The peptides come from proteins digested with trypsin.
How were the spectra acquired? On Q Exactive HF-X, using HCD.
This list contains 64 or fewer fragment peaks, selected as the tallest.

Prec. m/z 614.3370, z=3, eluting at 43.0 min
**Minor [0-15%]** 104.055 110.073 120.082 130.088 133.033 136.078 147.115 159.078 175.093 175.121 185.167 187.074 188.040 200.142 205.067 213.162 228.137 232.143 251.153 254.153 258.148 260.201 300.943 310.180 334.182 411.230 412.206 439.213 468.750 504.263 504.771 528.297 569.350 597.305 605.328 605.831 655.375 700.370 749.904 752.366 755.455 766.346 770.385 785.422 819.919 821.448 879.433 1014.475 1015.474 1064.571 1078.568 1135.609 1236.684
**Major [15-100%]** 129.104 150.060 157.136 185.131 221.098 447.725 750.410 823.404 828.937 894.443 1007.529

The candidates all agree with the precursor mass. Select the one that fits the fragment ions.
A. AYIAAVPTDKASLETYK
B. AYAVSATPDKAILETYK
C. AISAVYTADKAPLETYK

Answer: C

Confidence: confident, 99%
Annotated peaks:
129.104 y1-H2O
130.088 y1-NH3
136.078 immonium Y
147.115 y1
157.136 a2
185.131 b2
254.153 b3-H2O
258.148 internal SAV
310.180 y2
334.182 internal AVY
411.230 y3
605.328 b6
700.370 y12(2+)
749.904 y13(2+)
750.410 y6
785.422 y14(2+)
819.919 y15-H2O(2+)
821.448 y7
828.937 y15(2+)
1064.571 y9
1135.609 y10
1236.684 y11